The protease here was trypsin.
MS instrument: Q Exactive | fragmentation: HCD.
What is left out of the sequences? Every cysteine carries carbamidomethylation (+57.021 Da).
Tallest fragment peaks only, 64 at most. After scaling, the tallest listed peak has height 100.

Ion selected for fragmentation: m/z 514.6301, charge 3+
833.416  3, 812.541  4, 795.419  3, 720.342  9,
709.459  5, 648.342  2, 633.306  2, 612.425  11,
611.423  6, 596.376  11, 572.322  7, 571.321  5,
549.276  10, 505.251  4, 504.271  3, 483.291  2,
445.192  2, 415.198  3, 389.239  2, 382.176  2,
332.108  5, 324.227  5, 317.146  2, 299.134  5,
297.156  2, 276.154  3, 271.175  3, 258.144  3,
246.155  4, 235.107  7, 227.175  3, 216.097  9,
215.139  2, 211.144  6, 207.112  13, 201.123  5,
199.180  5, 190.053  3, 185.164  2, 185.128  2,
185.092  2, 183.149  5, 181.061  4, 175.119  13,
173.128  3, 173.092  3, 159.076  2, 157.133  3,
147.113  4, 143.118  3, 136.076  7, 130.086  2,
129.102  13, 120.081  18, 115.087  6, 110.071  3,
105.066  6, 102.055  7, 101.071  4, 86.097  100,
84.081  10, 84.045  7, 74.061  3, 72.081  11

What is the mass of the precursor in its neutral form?
1540.868 Da, which is the difference m/z − 1.00728 multiplied by 3.

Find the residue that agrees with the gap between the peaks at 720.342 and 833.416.
Delta = 113.074; match: leucine or isoleucine (L/I) (residue mass 113.084).

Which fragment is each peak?
* 147.113 = y1
* 74.061 = y1 2+
* 276.154 = y2
* 389.239 = y3
* 504.271 = y4
* 633.306 = y5
* 720.342 = y6
* 833.416 = y7
* 483.291 = b5
* 596.376 = b6
* 709.459 = b7
* 129.102 = y1-H2O
* 130.086 = y1-NH3
* 258.144 = y2-H2O
* 324.227 = int(PLL)
* 332.108 = int(SED)
* 445.192 = int(ISED)
* 84.045 = Imm-E-H2O
* 84.081 = Imm-K-NH3
* 86.097 = Imm-L/I
* 102.055 = Imm-E

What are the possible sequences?
SGKPLLIISEDIEK
Chance of being right: 99%
Runners-up: -

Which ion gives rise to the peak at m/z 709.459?
At m/z 709.459: b7, corresponding to the first 7 residues (SGKPLLI), charge 1+.

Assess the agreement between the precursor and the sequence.
The calculated value is m/z 514.6310, and the resulting error is -1.8 ppm.

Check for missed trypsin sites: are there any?
The peptide contains none.

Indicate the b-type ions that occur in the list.
b5, b6 and b7.